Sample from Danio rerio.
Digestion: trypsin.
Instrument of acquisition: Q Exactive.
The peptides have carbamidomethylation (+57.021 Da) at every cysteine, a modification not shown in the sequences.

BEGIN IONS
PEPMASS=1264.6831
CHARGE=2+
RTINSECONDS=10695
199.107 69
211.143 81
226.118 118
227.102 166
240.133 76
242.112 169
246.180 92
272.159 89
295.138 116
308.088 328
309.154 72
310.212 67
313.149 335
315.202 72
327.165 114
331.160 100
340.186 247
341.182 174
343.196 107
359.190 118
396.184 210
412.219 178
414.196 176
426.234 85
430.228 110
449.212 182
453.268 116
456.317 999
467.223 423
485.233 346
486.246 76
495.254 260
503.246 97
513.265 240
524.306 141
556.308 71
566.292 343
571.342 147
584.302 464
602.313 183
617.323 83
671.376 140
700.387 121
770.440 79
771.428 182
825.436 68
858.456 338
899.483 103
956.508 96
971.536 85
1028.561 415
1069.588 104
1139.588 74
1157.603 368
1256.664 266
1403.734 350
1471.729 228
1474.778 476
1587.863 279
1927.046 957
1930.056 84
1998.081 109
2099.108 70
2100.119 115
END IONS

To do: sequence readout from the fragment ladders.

The precursor m/z of 1264.6831 at charge 2+ translates to a neutral mass of 2527.352 Da.

The y ions, taken from the C-terminus, build up from water plus a proton (19.018):
y2 246.180: +227.162 = a gap (could be K + V, in either order)
y4 456.317: +210.137 = a gap (could be L/I + P, in either order)
y5 571.342: +115.025 = D
y6 700.387: +129.045 = E
y7 771.428: +71.041 = A
y8 858.456: +87.028 = S
y9 971.536: +113.080 = L/I
y10 1028.561: +57.025 = G
y11 1157.603: +129.042 = E
y12 1256.664: +99.061 = V
y13 1403.734: +147.070 = F
y14 1474.778: +71.044 = A
y15 1587.863: +113.085 = L/I
y 1927.046: +339.183 = a gap of unknown composition
y 1998.081: +71.035 = A
Remainder from the last y ion to MH+: 530.28 = a gap of unknown composition

The b ions, taken from the N-terminus, build up from a proton (1.007):
b 272.159: +271.152 = a gap of unknown composition
b 359.190: +87.031 = S
b 430.228: +71.038 = A
b 602.313: +172.085 = a gap (could be A + T, in either order)

Between the cleavages of b 430.228 and y 1998.081, by the precursor mass: 101.06 = T

Putting the steps together: <271.152>SATA<339.183>LAFVEGLSAED<210.137><227.162>. This is not a full sequence. Any L could be I.

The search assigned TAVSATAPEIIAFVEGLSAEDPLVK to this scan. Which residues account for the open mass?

TAV weighs 271.153, for the gap of 271.152.
PEI weighs 339.179, for the gap of 339.183.
PL weighs 210.137, for the gap of 210.137.
VK weighs 227.163, for the gap of 227.162.
Its calculated mass is 2527.342 Da, and the precursor gives 2527.352.

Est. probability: 99%
Labelled peaks:
456.317: y(4)
1927.046: y(18)
1474.778: y(14)
584.302: b(7)-H2O
1028.561: y(10)
1157.603: y(11)
1403.734: y(13)
858.456: y(8)
1587.863: y(15)
1256.664: y(12)
340.186: int(PEI)
513.265: b(6)-H2O
602.313: b(7)
771.428: y(7)
412.219: b(5)-H2O
341.182: b(4)-H2O
227.102: int(PE)
571.342: y(5)
524.306: int(PEIIA)
671.376: int(PEIIAF)
700.387: y(6)
359.190: b(4)
453.268: int(PEII)
2100.119: y(20) isotope
430.228: b(5)
1998.081: y(19)
331.160: int(SATA)
246.180: y(2)
272.159: b(3)
971.536: y(9)
211.143: int(PL)
1139.588: y(11)-H2O
2099.108: y(20)
199.107: int(PE-CO)
310.212: int(PLV)